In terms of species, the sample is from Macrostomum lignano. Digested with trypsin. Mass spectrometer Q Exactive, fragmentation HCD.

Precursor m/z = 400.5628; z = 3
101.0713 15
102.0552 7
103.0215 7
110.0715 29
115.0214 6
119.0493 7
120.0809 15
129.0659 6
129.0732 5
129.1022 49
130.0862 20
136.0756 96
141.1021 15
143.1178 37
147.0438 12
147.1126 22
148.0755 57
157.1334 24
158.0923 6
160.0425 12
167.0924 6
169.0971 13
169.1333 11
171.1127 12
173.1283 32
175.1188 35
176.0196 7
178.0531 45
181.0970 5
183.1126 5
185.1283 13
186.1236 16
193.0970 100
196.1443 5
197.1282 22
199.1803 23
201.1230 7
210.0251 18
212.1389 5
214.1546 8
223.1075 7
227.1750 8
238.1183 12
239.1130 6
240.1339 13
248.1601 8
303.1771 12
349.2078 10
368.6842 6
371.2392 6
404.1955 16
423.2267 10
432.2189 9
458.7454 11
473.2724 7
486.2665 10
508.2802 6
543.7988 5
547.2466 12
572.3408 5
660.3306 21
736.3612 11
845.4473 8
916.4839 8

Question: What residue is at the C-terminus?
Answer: R, arginine.

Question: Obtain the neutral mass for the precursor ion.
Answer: Result 1198.667 Da; calc: (m/z − 1.00728) × 3.

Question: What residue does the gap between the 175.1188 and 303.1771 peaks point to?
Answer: The spacing of 128.0583 matches glutamine (Q), whose residue mass is 128.0586.

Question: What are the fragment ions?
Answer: {"175.1188": "y1 +R", "303.1771": "y2 +Q", "432.2189": "y3 +E", "547.2466": "y4 +D", "660.3306": "y5 +I", "845.4473": "y6 +K[Carbamidomethyl]", "423.2267": "y6++", "916.4839": "y7 +A", "458.7454": "y7++", "508.2802": "y8++ +V", "543.7988": "y9++ +A", "185.1283": "b2 +LA", "158.0923": "y1-NH3", "157.1334": "a2", "101.0713": "immonium Q", "102.0552": "immonium E"}

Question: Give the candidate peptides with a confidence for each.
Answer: LAVAK[Carbamidomethyl]IDEQR
Posterior probability: 90%

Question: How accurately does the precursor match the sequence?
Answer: m/z calculated: 400.5629. Resulting error: -0.3 ppm.